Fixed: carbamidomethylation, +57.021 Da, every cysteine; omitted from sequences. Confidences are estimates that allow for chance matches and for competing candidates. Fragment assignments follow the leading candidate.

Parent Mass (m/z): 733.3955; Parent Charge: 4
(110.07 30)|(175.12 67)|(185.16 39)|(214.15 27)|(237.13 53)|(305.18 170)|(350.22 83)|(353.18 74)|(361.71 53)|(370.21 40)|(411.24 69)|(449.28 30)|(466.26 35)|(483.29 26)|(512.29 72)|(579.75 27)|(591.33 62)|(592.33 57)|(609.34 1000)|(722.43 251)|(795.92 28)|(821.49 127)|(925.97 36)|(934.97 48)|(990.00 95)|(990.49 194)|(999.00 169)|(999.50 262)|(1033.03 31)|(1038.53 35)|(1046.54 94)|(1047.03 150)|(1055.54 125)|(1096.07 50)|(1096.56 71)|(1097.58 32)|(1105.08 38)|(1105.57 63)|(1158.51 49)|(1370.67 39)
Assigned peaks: 609.34 [y5] | 999.50 [b17^2 13C] | 722.43 [y6] | 990.49 [b17-H2O^2 13C] | 305.18 [y5^2] | 999.00 [b17^2] | 1047.03 [b18-NH3^2] | 821.49 [y7] | 1055.54 [b18^2] | 990.00 [b17-H2O^2] | 1046.54 [y18^2] | 353.18 [b3-NH3] | 512.29 [y4] | 1096.56 [b19-NH3^2] | 411.24 [y3] | 175.12 [y1] | 591.33 [y5-H2O] | 361.71 [y6^2] | 237.13 [internal HV] | 1096.07 [y19^2] | 370.21 [b3] | 1105.08 [b19^2] | 925.97 [b16-NH3^2] | 466.26 [b4-NH3] | 110.07 [immonium H] | 795.92 [b14-NH3^2] | 214.15 [a2] | 483.29 [b4]
Shortlist: {"QLQLKEVPTLDRADMEELVIPTHVR": "good"}
Monoisotopic mass: 2929.5695 Da
Explained intensity: 87%
Observed mass: 2929.553 Da

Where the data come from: The sample was taken from Homo sapiens. Cleavage enzyme: trypsin. Dissociation method: HCD.